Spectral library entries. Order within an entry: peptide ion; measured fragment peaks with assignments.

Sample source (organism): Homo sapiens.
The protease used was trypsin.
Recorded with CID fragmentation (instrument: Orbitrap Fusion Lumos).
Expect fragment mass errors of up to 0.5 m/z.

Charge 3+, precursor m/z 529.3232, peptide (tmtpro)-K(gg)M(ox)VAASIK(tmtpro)
242.0=302
326.1=199
347.7=202 [b2^2]
372.7=261
381.2=996
381.7=254
388.2=208
390.2=1140
390.7=258
404.1=2274
404.6=511
432.8=221 [b4^2]
437.7=243
446.7=286 [y6^2]
450.3=347
451.2=8799 [y1]
452.2=1004 [y1 isotope]
467.1=1078
467.6=388
467.9=219
468.1=1065
468.6=357
476.2=341
497.1=191
502.6=2195
502.7=2218 [b6-H2O^2]
503.1=882
511.1=373
511.6=3442 [b6^2]
512.1=1378
512.7=210
517.2=602
517.5=1002
517.7=933
517.9=914
520.2=958 [y7^2]
520.7=292
522.2=740
522.3=684
523.2=2366 [prec-H2O^3]
550.7=199
554.2=254
558.7=280
559.2=10000 [b7-H2O^2]
559.7=4282
560.2=298
564.2=1577 [y2]
565.2=259 [y2 isotope]
568.1=3140 [b7^2]
568.6=1837
633.1=202
635.3=189
651.3=1306 [y3]
652.3=192 [y3 isotope]
675.1=324
675.2=358
694.1=922 [b2]
779.3=183
807.3=911
808.3=231
808.5=226
933.4=256
1004.3=297
1004.5=212
Chance of being right: 0.90

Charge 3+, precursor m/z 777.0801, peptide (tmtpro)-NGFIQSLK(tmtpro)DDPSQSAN
313.0=464
419.1=472
453.1=545
467.3=565
476.0=442
476.2=462 [b2]
523.7=456
603.1=3237 [y6]
604.2=446 [y6 isotope]
608.5=816
608.7=607
623.2=942 [b3]
674.2=986
674.4=926
674.8=512
680.3=1216
680.4=1339
681.3=488
701.2=525 [y7-NH3]
703.0=705
703.2=1206
703.4=1377
703.6=1418
709.1=2023
709.3=2517
709.6=1370
718.1=997 [y7]
721.1=804
721.4=600
726.5=534
726.9=3606
727.1=2974
727.4=1061
733.2=1855 [y11^2]
733.7=539
736.2=903 [b4]
748.8=5127 [b8^2]
749.2=1763
764.8=669
765.0=678
765.3=670
765.5=608
797.3=900 [y12^2 or b9-H2O^2]
806.3=2292 [b9^2]
806.8=1361
833.0=1119
833.2=1191 [y8]
853.7=602 [y13^2]
863.3=871
863.8=10000 [b10^2]
864.3=5781
912.3=588 [b11^2]
955.9=963 [y15^2 or b12^2]
956.2=897
956.3=692
1019.9=3518 [b13^2]
1020.3=2026
1020.5=1254
1063.2=553
1063.4=1030
1063.9=1049 [b14^2]
1135.4=489
1265.3=591 [y9]
1279.5=852
Chance of being right: 0.99

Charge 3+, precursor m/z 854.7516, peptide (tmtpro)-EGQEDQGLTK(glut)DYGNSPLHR
434.0=4055 [b1 or y10^3]
472.1=4382
472.2=4512 [y8^2]
472.7=2520
522.1=4788 [y4]
524.6=6440 [y13^3 or b7^2]
619.2=2622 [b3]
691.7=3855
701.1=3921
701.3=4058 [y11^2]
705.3=2881
723.3=2360 [y6]
761.3=2390
780.1=6196
780.3=7090 [y7]
786.4=4019 [y13^2]
797.2=3591
799.8=3396
804.8=2620
812.3=2426
814.9=3774
815.5=3757
816.5=10000
816.9=4756
818.6=3318
821.1=3267
830.7=2449
833.7=2861
834.0=3154
836.3=3677
836.5=5049
836.7=6392
841.5=2803 [y14-H2O^2]
841.9=3401
842.5=3088
842.8=2603
843.1=3147
843.3=3386
845.7=4180
863.2=3840 [b5]
863.3=3501
943.2=4719 [y8]
991.3=4575 [b6]
991.9=2512
1048.3=3755 [b7]
1058.1=2896
1058.3=6948 [y9]
1059.1=2654 [y9 isotope]
1160.4=2732
1161.4=7476 [b8]
1161.6=3513
1194.3=6016 [b18^2]
1195.4=2800
1200.9=2520
1202.9=5117
1203.5=3127
1203.8=2915
1244.5=3450
1261.4=4197
1262.6=2502
1300.4=3042 [y10]
1301.6=2477
1401.5=4968 [y11]
1619.5=3789 [b11]
Chance of being right: 0.90